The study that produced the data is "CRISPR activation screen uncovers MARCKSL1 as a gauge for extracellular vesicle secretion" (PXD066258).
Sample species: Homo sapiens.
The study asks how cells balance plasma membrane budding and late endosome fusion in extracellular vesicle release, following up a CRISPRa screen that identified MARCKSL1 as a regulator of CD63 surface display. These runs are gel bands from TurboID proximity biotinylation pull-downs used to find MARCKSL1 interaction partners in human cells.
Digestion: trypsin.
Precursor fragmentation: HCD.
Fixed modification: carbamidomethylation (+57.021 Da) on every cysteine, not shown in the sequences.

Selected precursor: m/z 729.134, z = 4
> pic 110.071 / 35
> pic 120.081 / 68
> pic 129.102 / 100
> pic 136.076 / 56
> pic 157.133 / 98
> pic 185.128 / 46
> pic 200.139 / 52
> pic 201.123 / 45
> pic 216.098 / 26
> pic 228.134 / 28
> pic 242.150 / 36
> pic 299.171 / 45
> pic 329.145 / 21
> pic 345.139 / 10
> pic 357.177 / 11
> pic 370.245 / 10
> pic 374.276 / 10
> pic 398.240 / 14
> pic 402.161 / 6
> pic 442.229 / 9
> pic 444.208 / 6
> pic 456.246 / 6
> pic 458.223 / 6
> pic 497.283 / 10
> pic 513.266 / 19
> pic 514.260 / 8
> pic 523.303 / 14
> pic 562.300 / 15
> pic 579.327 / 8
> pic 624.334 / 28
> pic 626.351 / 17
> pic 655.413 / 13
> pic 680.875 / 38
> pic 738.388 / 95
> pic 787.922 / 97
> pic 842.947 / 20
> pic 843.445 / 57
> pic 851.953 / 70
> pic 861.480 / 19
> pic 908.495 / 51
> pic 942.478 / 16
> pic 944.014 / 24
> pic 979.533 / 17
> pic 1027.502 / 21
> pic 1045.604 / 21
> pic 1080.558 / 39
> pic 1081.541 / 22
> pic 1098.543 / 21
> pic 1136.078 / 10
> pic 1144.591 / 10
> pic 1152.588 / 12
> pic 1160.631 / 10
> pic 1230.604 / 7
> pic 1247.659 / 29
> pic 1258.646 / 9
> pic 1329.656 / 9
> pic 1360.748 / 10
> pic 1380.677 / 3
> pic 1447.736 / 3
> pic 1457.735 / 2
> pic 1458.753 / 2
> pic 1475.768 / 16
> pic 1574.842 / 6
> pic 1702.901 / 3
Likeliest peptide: AINVDLQSDAALQVDISDALSERDKVK (0.99)
Chemical formula: C123H209N35O46; Calculated mass: 2912.5091 Da; Bonds covered: 18 of 26; Protein: Sorting nexin-6 (SNX6, Q9UNH7); Precursor neutral mass: 2912.507 Da
Marked peaks: y1-H2O 129.102 | a2 157.133 | y14²⁺ 787.922 | y13²⁺ 738.388 | y15²⁺ 851.953 | y15-NH3²⁺ 843.445 | int(IN-CO) 200.139 | y16²⁺ 908.495 | b2 185.128 | b3 299.171 | int(IS) 201.123 | y20²⁺ 1080.558 | y12²⁺ 680.875 | int(LQ) 242.150 | y11 1247.659 | int(IN) 228.134 | y11²⁺ 624.334 | int(QS) 216.098 | y17²⁺ 944.014 | int(NVD) 329.145 | b10 1027.502 | b11 1098.543 | y9 1045.604 | y15-H2O²⁺ 842.947 | b5 513.266 | y7 861.480 | y18²⁺ 979.533 | b6 626.351 | y13 1475.768 | b4 398.240 | y9²⁺ 523.303 | int(DLQ) 357.177 | y10 1160.631 | y3 374.276 | int(SDAA) 345.139 | y21²⁺ 1144.591 | y21-NH3²⁺ 1136.078 | y12 1360.748 | a4 370.245 | int(INVD) 442.229 | y23²⁺ 1258.646 | int(VDLQ) 456.246 | int(DLQS) 444.208 | int(QSDA) 402.161 | y14 1574.842 | y15 1702.901 | y13-NH3 1458.753